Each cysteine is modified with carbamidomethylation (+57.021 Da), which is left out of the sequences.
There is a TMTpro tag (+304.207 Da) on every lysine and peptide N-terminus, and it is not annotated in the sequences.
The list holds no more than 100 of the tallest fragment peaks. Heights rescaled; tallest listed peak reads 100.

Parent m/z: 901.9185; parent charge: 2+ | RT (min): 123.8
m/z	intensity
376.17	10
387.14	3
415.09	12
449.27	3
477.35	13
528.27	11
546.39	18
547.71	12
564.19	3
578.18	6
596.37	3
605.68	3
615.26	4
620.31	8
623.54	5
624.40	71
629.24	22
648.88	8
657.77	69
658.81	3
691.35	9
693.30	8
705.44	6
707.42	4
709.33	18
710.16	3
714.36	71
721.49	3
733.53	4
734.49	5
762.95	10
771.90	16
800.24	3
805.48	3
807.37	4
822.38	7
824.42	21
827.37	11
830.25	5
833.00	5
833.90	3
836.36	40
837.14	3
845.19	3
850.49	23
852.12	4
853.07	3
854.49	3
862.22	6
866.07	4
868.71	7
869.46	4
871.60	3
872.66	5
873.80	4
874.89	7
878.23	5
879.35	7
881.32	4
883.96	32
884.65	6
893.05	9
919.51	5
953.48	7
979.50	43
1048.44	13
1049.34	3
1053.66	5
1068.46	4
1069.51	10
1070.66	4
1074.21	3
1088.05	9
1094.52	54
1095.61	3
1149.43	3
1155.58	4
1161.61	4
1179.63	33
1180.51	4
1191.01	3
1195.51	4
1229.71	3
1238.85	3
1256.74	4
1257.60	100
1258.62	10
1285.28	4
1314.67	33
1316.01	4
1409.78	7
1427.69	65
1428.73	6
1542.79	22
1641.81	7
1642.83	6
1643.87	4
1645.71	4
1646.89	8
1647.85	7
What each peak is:
y3: 376.17
y5: 546.39
y6: 709.33
y7: 824.42
y8: 953.48
y10: 1179.63
b2: 477.35
b3: 624.40
b4: 721.49
b5: 850.49
b6: 979.50
b7: 1094.52
b8: 1257.60
b9: 1314.67
b10: 1427.69
b11: 1542.79
y5-H2O: 528.27
y6-H2O: 691.35
y10-H2O: 1161.61
b10-H2O: 1409.78
a2: 449.27
a3: 596.37
p-H2O(2+): 893.05
y6 iso1: 710.16
b7 iso1: 1095.61
y10 iso1: 1180.51
b8 iso1: 1258.62
b10 iso1: 1428.73
Sequence: GDFPEEDYGLDEI
Match confidence: high, 99%
Monoisotopic mass: 1801.8219 Da
Precursor error: +0.3 ppm
From protein: Tubulin-folding cofactor B (TBCB, Q99426)
Residues: 232-244
Observed mass: 1801.822 Da

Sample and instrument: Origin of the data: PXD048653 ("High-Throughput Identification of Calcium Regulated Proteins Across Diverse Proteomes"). The analysed material came from Homo sapiens. The sample: strain: HEK293T; material: cell lysate, soluble fraction after heating; treatment: thermal gradient 42-62 °C (PISA); fraction: 2. Cleaved with trypsin. Acquisition details: instrument Orbitrap Eclipse, fragmentation CID. Low-resolution MS/MS; allow 0.5 m/z on fragment masses.